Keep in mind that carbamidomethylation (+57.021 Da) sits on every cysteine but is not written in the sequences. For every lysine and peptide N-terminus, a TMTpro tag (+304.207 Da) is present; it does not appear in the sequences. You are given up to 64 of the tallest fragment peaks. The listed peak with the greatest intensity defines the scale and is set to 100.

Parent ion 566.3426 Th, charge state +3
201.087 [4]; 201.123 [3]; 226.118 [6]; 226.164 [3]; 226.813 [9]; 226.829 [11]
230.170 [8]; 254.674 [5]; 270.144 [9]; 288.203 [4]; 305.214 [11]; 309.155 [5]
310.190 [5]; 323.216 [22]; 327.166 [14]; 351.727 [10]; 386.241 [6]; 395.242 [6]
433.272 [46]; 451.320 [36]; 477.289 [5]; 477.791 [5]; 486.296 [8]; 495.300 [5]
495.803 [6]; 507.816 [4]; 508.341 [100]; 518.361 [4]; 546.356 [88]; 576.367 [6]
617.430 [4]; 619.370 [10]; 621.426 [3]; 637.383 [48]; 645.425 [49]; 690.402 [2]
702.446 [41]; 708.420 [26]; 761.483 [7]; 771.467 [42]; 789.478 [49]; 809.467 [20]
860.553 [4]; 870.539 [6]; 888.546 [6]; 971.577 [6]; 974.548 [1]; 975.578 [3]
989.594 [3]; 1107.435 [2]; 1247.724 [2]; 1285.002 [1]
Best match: QLVGSVTAEGK - 0.99
Formula: C62[13C]14H131N15[15N]4O23
Error: +2.6 ppm
Share of listed intensity explained: 80%
Backbone bonds with an ion: 10 of 10
From protein: YicC family protein (Bd1567, Q6MMQ8)
Protein positions: 235-245
Observed mass: 1696.006 Da
Stretches of unproven order: none
Fragment ions: 201.087 (AE internal) | 201.123 (VT internal) | 226.164 (y(1) 2+) | 254.674 (y(2) 2+) | 305.214 (intact tag) | 310.190 (y(3)-H2O 2+) | 433.272 (b(1)) | 451.320 (y(1)) | 508.341 (y(2)) | 518.361 (a(2)) | 546.356 (b(2)) | 617.430 (a(3)) | 619.370 (y(3)-H2O) | 637.383 (y(3)) | 645.425 (b(3)) | 702.446 (b(4)) | 708.420 (y(4)) | 761.483 (a(5)) | 771.467 (b(5)-H2O) | 789.478 (b(5)) | 809.467 (y(5)) | 860.553 (a(6)) | 870.539 (b(6)-H2O) | 888.546 (b(6)) | 971.577 (b(7)-H2O) | 989.594 (b(7)) | 1247.724 (y(10)-NH3)

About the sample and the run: The sample was sourced from Bdellovibrio bacteriovorus HD100. Conditions of this sample: strain: HD100 and K-12 MG1655; material: cell pellet; genotype: wild type; medium: Ca/HEPES buffer. Digest: trypsin. Instrument | Orbitrap Fusion Lumos.